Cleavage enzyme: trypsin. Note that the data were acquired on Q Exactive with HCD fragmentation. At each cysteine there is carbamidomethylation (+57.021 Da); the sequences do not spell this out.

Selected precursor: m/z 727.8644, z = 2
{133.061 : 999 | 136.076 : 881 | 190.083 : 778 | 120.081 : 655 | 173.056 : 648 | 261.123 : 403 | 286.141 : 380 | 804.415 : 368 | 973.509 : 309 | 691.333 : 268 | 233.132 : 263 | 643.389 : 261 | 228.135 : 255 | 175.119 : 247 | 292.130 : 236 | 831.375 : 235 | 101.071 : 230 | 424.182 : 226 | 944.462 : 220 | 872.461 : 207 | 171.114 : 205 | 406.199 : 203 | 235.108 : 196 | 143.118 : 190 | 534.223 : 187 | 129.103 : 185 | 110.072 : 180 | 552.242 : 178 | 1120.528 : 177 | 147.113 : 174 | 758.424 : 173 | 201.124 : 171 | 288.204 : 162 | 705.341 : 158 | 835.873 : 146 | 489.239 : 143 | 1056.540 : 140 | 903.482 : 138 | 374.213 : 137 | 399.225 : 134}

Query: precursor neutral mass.
1453.714 Da. Working: subtract the proton mass 1.00728 from the m/z, then multiply by 2.

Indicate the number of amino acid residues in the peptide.
A total of 13 residues.

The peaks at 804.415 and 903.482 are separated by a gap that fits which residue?
The residue mass of valine (V) is 99.068, which matches the gap of 99.067.

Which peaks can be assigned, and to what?
y1 +N 133.061
y2 +G 190.083
y3 +A 261.123
y4 +Y 424.182
y5 +Q 552.242
b2 +VA 171.114
b3 +D 286.141
b4 +L 399.225
b6 +YE 691.333
b7 +L 804.415
b8 +V 903.482
y2-NH3 173.056
a2 143.118
VQ internal 228.135
YA internal 235.108
QY internal 292.130
LYE internal 406.199
immonium Q 101.071
immonium Y 136.076

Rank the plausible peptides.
{"VADLYELVQYAGN": "99%"}

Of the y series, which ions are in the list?
y1, y2, y3, y4 and y5.